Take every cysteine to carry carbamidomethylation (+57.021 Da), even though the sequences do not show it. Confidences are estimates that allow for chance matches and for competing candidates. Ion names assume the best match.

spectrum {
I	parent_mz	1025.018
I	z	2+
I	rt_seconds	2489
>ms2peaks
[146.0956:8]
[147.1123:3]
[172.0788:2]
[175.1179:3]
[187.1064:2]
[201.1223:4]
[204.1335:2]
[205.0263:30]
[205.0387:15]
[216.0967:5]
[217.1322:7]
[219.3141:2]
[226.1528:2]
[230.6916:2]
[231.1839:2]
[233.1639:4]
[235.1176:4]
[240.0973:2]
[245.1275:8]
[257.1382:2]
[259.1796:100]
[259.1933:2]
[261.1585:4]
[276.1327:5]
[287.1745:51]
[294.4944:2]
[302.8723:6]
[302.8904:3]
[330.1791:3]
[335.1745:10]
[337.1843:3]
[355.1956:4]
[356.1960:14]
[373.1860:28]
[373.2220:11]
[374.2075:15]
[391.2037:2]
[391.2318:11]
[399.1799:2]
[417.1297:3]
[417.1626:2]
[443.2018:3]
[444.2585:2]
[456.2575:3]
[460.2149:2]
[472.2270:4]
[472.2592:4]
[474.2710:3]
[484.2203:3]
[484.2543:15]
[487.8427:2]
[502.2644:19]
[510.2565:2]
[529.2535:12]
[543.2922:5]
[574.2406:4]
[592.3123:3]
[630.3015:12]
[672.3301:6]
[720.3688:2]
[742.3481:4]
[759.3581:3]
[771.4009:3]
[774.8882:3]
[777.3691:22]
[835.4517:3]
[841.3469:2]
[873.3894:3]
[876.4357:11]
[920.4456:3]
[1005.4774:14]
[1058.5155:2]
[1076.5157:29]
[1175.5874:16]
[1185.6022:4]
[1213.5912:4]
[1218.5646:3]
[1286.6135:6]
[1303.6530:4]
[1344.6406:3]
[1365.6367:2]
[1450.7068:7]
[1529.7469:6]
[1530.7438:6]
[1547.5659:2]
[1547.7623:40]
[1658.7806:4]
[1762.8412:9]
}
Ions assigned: [(146.0956, "a1"), (147.1123, "y1"), (187.1064, "y2-NH3"), (201.1223, "internal-LS"), (204.1335, "y2"), (216.0967, "internal-SQ"), (217.1322, "internal-PF-CO"), (245.1275, "internal-PF"), (259.1796, "a2"), (276.1327, "internal-FQ"), (287.1745, "b2"), (335.1745, "y3"), (356.1960, "b3-H2O"), (373.1860, "internal-QPF"), (374.2075, "b3"), (443.2018, "internal-FTGH"), (460.2149, "internal-SQPF"), (472.2270, "y4"), (474.2710, "a4"), (484.2543, "b4-H2O"), (502.2644, "b4"), (529.2535, "y5"), (543.2922, "internal-PFQVA"), (630.3015, "y6"), (672.3301, "internal-PFQVAE"), (759.3581, "y7-H2O"), (777.3691, "y7"), (876.4357, "y8"), (1005.4774, "y9"), (1076.5157, "y10"), (1175.5874, "y11"), (1286.6135, "y12-NH3"), (1303.6530, "y12"), (1450.7068, "y13"), (1529.7469, "y14-H2O"), (1530.7438, "y14-NH3"), (1547.7623, "y14"), (1658.7806, "y15-NH3"), (1762.8412, "y16")]
Peptide call: [Delta:H(2)C(2)]-FLSQPFQVAEVFTGHMGK (90%)
Modified residues: an acetaldehyde adduct on the N-terminus
Theoretical neutral mass: 2048.0190 Da
Share of listed intensity explained: 73%
Protein match: ATP synthase F(1) complex catalytic subunit beta, mitochondrial (Atp5f1b, P56480)
Taxon: Mus musculus
Precursor neutral mass: 2048.021 Da

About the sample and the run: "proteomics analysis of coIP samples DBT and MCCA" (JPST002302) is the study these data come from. The sample originates from Mus musculus. The sample: treatment: anti-DBT antibody pull-down. Proteins were cut into peptides with trypsin. Fragmentation: HCD; instrument: Q Exactive.